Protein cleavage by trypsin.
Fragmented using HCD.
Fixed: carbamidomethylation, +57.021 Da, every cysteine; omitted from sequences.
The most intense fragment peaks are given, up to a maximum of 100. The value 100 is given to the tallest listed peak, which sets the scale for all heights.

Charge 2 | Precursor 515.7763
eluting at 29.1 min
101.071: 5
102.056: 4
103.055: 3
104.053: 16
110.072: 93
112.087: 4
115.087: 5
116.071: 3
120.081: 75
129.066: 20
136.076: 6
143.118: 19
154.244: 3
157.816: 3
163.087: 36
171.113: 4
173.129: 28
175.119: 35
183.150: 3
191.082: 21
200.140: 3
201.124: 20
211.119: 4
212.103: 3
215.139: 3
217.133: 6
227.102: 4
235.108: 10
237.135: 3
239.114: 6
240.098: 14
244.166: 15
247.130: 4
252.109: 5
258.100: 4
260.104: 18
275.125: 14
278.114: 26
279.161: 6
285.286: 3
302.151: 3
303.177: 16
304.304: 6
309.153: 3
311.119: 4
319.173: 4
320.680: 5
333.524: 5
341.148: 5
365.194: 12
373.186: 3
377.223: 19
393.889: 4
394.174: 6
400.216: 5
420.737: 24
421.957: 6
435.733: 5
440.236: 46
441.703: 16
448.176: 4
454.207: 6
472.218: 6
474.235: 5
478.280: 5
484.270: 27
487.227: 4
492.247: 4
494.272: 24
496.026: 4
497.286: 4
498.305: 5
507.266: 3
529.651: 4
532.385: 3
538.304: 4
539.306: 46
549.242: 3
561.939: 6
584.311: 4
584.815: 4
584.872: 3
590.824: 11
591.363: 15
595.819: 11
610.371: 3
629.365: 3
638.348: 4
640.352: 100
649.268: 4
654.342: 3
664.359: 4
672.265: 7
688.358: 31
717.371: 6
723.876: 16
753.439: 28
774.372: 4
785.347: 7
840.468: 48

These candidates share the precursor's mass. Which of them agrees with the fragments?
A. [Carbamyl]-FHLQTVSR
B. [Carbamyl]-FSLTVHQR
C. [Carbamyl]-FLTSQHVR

Option B, [Carbamyl]-FSLTVHQR. Matching the b and y ions to the spectrum gives 4 for A, 13 for B and 6 for C.

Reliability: confident
Fragment annotation:
| m/z | ion |
|---|---|
| 175.119 | y1 |
| 303.177 | y2 |
| 440.236 | y3 |
| 539.306 | y4 |
| 640.352 | y5 |
| 320.680 | y5²⁺ |
| 753.439 | y6 |
| 377.223 | y6²⁺ |
| 840.468 | y7 |
| 420.737 | y7²⁺ |
| 191.082 | b1 |
| 278.114 | b2 |
| 492.247 | b4 |
| 260.104 | b2-H2O |
| 373.186 | b3-H2O |
| 474.235 | b4-H2O |
| 163.087 | a1 |
| 507.266 | p-NH3²⁺ |
| 173.129 | int. SL-CO |
| 201.124 | int. SL |
| 215.139 | int. LT |
| 237.135 | int. VH |
| 365.194 | int. VHQ |
| 101.071 | Q immonium |
| 110.072 | H immonium |
| 112.087 | R-NH3 immonium |
| 120.081 | F immonium |